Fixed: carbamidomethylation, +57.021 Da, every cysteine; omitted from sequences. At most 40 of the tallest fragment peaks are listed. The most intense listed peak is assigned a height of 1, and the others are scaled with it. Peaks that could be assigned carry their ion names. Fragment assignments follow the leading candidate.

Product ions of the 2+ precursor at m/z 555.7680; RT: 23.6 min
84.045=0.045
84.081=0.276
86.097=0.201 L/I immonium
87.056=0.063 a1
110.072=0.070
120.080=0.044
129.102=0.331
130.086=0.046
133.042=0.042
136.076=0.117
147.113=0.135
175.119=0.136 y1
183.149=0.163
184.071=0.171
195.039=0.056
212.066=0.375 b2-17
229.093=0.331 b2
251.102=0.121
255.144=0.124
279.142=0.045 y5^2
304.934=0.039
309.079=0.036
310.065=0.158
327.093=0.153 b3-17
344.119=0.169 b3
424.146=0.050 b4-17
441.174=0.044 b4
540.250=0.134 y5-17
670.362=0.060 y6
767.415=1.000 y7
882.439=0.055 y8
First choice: NNDPIPNNGR - 99%
Mods: none
Formula: C44H71N17O17
Monoisotopic mass: 1109.5214 Da
Mass error: +0.1 ppm
Explained intensity: 59%
Cleavages seen: 5 of 9
From protein: Peroxidasin (DPMN_039541, A0A9D4CW58)
Protein positions: 13-22
Taxon: Dreissena polymorpha
Precursor neutral mass: 1109.521 Da
Order not fixed by the main ion series: P6-G9

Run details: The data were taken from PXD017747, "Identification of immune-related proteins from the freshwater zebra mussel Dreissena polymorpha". The sample analysed here came from Dreissena polymorpha. Digestion was done with trypsin. Recorded on Q Exactive HF.